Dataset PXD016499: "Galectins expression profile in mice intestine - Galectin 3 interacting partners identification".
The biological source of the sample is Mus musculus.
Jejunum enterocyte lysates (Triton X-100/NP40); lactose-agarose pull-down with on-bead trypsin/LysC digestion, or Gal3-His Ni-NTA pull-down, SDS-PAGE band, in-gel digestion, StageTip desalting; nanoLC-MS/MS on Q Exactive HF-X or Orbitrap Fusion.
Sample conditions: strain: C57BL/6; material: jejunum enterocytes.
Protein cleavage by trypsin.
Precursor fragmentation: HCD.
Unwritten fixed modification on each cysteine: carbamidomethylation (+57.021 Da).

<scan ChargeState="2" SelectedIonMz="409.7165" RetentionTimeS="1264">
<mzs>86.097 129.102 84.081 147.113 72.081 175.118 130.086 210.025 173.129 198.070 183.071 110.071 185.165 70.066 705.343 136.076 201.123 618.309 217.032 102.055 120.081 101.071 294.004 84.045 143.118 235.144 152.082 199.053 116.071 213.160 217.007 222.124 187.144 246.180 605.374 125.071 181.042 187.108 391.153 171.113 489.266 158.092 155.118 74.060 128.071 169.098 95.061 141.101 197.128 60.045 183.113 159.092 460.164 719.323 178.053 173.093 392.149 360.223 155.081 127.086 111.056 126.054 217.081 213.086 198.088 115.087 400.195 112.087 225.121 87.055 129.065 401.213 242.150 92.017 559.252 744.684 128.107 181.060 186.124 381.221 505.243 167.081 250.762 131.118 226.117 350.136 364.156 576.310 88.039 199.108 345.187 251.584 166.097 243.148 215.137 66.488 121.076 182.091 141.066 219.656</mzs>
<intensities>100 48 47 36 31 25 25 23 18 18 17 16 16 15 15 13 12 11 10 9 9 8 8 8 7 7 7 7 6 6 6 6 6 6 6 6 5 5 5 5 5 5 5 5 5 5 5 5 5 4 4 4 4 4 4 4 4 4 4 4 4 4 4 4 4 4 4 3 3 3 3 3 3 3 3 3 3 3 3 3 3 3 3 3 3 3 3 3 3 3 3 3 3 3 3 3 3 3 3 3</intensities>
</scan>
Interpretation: LSEENVK - 0.99
Mods: none
Theoretical neutral mass: 817.4181 Da
Cleavages seen: 6 of 6
From protein: Transport and Golgi organization protein 1 homolog (Mia3, Q8BI84)
Stretches of unproven order: none
Marked peaks: y1 (147.113) | y2 (246.180) | y3 (360.223) | y4 (489.266) | y5 (618.309) | y6 (705.343) | b2 (201.123) | y1-H2O (129.102) | y1-NH3 (130.086) | b2-H2O (183.113) | a2 (173.129) | internal-SEEN (460.164) | imm. S (60.045) | imm. V (72.081) | imm. E-H2O (84.045) | imm. K-NH3 (84.081) | imm. L/I (86.097) | imm. N (87.055) | imm. E (102.055)